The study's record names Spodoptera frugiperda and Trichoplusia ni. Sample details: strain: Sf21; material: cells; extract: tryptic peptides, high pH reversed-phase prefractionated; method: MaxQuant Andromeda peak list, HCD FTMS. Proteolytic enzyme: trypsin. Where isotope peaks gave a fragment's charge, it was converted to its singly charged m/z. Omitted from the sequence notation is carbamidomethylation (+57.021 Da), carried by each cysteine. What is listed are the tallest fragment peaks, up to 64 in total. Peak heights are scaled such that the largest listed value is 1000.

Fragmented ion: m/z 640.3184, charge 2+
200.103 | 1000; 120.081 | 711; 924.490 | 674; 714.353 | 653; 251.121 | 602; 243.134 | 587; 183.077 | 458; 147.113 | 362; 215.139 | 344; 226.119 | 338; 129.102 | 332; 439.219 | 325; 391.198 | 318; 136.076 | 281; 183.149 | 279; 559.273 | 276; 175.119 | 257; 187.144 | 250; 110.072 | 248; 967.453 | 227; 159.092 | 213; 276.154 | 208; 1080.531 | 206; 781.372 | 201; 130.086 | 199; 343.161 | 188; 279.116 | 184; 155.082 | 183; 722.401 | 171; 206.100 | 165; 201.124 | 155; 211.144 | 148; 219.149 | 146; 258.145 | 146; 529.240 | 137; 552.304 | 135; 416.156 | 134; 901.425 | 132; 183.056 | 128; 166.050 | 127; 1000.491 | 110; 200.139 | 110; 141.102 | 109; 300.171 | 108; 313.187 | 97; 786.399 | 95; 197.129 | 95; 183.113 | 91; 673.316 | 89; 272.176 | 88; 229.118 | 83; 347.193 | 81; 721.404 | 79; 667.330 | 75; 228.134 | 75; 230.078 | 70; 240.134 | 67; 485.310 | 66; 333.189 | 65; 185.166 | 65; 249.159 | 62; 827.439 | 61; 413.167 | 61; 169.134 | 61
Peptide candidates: {"AQLWNDIYEK": "99%"}
Chemical formula: C59H86N14O18
Mass error: -1.7 ppm
Matched intensity: 36%
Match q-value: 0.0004
Order taken from the database: A1-Q2
Assignments: y1 147.113, y2 276.154, y3 439.219, y4 552.304, y5 667.330, y6 781.372, y7 967.453, y8 1080.531, b2 200.103, b3 313.187, y1-H2O 129.102, y1-NH3 130.086, y2-H2O 258.145, b2-NH3 183.077, NDI internal 343.161, WND internal 416.156, LWND internal 529.240, immonium Y 136.076, immonium W 159.092